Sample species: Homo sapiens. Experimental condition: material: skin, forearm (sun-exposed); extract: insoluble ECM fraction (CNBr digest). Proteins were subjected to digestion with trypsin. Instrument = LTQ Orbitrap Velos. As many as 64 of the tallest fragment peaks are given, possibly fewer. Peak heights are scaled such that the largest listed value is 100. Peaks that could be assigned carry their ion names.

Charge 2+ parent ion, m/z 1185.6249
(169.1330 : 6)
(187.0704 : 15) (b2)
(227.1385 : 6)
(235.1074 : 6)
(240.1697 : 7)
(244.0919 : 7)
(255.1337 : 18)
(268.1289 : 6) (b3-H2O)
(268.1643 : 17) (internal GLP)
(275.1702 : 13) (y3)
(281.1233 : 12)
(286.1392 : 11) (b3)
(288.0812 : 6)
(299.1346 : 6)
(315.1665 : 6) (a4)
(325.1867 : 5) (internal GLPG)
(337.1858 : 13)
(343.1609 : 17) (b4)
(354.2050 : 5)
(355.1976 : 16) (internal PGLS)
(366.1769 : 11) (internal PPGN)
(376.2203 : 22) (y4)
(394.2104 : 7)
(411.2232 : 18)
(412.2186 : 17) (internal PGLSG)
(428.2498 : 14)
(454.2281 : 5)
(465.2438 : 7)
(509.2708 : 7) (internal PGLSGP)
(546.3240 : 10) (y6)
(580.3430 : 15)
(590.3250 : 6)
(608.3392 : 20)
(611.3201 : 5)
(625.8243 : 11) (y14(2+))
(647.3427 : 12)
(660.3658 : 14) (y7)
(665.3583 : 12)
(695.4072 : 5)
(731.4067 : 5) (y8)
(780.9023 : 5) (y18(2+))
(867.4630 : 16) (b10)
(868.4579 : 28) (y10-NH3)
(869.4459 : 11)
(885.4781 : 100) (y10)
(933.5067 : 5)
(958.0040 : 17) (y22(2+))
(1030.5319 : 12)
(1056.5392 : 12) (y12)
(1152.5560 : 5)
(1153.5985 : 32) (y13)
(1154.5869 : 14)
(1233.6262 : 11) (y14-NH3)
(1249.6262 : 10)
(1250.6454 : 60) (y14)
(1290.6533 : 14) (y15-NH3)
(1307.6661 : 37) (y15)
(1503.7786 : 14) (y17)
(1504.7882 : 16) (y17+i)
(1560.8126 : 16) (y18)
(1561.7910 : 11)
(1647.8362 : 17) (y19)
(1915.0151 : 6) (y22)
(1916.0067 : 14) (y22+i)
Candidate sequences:
#1 GEVGLPGLSGPVGPPGNPGANGLTGAK: 99%
Formula: C103H168N30O34
Calculated mass: 2369.2339 Da
Mass error: +0.6 ppm
Explained intensity: 68%
Bond coverage: 17 of 26
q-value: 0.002
Taxon: Homo sapiens
Stretches of unproven order: G1-E2, P6-L8, P11-V12, G16-N17, P18-G19, G22-L23, G25-K27